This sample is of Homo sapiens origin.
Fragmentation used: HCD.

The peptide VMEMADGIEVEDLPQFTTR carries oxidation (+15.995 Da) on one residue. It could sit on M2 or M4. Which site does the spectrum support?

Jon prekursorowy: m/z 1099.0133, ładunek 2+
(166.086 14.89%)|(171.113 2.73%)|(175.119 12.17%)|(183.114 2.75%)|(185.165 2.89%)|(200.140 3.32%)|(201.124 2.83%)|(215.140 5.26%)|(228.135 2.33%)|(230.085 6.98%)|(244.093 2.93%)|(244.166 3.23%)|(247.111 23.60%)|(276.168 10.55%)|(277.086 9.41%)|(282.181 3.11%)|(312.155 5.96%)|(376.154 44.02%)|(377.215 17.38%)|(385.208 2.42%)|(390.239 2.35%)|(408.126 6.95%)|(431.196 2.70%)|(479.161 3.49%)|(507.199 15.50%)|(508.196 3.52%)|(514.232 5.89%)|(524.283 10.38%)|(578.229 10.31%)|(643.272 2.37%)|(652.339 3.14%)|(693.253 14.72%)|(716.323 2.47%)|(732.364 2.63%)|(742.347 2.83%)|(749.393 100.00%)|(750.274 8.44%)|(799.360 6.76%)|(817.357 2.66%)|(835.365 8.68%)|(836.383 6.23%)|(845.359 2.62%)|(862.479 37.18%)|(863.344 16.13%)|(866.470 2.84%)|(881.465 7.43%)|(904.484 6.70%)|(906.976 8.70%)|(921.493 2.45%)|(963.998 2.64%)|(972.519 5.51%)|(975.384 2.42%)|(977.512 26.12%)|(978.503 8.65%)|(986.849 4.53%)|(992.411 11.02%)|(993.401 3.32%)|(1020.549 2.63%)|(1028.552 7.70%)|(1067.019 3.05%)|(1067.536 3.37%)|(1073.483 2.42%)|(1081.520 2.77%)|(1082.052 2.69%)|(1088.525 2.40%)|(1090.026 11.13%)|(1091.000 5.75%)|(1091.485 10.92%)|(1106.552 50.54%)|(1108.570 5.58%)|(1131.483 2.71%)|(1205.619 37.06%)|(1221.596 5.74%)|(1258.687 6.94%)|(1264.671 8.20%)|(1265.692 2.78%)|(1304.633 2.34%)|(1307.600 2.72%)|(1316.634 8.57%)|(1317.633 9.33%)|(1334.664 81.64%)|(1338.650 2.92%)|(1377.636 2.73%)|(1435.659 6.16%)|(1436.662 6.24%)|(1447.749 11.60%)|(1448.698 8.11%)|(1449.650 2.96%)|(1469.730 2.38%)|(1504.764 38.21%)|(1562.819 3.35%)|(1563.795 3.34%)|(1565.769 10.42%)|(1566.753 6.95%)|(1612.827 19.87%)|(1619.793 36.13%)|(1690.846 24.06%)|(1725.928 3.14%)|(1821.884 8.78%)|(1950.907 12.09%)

M2, not M4, is consistent with b2 at 247.111, b3 at 376.154 and y17 at 1950.907. Position of the modification: M2. Written out: VM[Oxidation]EMADGIEVEDLPQFTTR.

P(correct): 99%
Fragment ions: {"internal GI": 171.113, "y1": 175.119, "b2-CH4SO": 183.114, "internal ADG": 244.093, "b2": 247.111, "y2": 276.168, "internal M[Oxidation]E": 277.086, "b3-CH4SO": 312.155, "b3": 376.154, "y3": 377.215, "internal M[Oxidation]EM": 408.126, "internal M[Oxidation]EMA": 479.161, "b4": 507.199, "b5-CH4SO": 514.232, "y4": 524.283, "b5": 578.229, "y5": 652.339, "b6": 693.253, "y6-NH3": 732.364, "y6": 749.393, "b7": 750.274, "b8-H2O": 845.359, "y7": 862.479, "y8": 977.512, "b9": 992.411, "precursor-CH4SO++": 1067.019, "b10-H2O": 1073.483, "y9-H2O": 1088.525, "precursor-H2O++": 1090.026, "b10": 1091.485, "y9": 1106.552, "y10": 1205.619, "y11-H2O": 1316.634, "y11-NH3": 1317.633, "y11": 1334.664, "y12": 1447.749, "y13": 1504.764, "y14": 1619.793, "y15": 1690.846, "y16": 1821.884, "y17": 1950.907}